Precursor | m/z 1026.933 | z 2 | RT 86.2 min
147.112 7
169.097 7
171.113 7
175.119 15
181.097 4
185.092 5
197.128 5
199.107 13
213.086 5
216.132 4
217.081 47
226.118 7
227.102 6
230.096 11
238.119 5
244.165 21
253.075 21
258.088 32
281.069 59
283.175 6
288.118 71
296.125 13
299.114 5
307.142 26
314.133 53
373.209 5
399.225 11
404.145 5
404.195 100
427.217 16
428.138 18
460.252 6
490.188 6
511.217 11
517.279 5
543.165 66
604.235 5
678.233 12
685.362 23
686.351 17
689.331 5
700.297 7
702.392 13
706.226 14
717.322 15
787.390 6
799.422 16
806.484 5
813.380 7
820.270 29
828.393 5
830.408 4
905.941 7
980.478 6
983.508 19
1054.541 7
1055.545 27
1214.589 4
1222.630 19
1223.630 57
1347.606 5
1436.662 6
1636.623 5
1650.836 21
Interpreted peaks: [(147.112, "y1"), (307.142, "y2"), (404.195, "y3"), (517.279, "y4"), (281.069, "b2"), (428.138, "b3"), (543.165, "b4"), (706.226, "b5"), (820.270, "b6"), (253.075, "a2"), (678.233, "a5"), (490.188, "DYNP internal"), (604.235, "PYNDN internal"), (717.322, "PYNDNL internal")]
Best match: C[Pyro-carbamidomethyl]HFDYNPYNDNLIPC[Carbamidomethyl]K (75%)
Measured neutral mass: 2051.851 Da

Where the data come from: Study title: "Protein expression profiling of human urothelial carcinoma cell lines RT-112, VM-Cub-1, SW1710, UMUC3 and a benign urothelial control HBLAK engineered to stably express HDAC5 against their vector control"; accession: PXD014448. organism=Homo sapiens. Conditions of this sample: strain: UM-UC-3; material: cultured cells; genotype: HDAC5 overexpression (lentiviral); health: urothelial carcinoma; medium: DMEM GlutaMAX with 10% fetal calf serum. Enzymatic digestion was performed using trypsin. Instrument and fragmentation method: Q Exactive, HCD.